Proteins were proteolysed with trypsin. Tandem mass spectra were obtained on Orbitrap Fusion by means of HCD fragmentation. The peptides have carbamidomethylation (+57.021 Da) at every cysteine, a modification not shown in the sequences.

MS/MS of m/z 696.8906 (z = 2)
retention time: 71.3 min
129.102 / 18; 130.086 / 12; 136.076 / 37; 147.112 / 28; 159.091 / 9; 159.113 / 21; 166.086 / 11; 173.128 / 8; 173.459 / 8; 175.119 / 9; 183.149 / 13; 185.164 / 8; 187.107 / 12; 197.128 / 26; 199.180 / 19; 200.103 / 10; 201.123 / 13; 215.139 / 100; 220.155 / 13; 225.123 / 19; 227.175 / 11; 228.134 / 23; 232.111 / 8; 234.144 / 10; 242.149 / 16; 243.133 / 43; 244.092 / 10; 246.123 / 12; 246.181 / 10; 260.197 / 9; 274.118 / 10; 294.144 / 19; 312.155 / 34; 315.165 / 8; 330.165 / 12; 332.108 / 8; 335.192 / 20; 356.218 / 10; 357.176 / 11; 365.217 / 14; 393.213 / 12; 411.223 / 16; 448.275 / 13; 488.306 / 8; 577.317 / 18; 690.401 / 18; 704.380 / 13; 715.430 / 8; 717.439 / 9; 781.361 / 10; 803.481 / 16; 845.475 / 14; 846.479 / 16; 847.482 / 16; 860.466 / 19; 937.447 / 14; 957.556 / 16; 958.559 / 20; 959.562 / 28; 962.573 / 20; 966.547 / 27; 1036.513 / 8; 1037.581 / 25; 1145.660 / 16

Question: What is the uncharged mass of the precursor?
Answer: 1391.767 Da, found by subtracting 1.00728 from the m/z and multiplying the difference by 2.

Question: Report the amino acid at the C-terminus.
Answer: K = lysine.

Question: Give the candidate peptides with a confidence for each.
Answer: GGLQAYLIEITSK - confident, 99%

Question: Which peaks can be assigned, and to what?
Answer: 129.102 = y1-H2O+ | 130.086 = y1-NH3+ | 136.076 = immonium Y | 147.112 = y1+ | 228.134 = b3+ | 234.144 = y2+ | 335.192 = y3+ | 356.218 = int LIE | 448.275 = y4+ | 577.317 = y5+ | 690.401 = y6+ | 803.481 = y7+ | 966.547 = y8+ | 1037.581 = y9+

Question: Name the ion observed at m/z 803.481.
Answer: That peak, m/z 803.481, is y7+: the last 7 residues (LIEITSK), charge 1+.

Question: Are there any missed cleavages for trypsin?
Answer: None.

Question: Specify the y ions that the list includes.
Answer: y1, y2, y3, y4, y5, y6, y7, y8 and y9.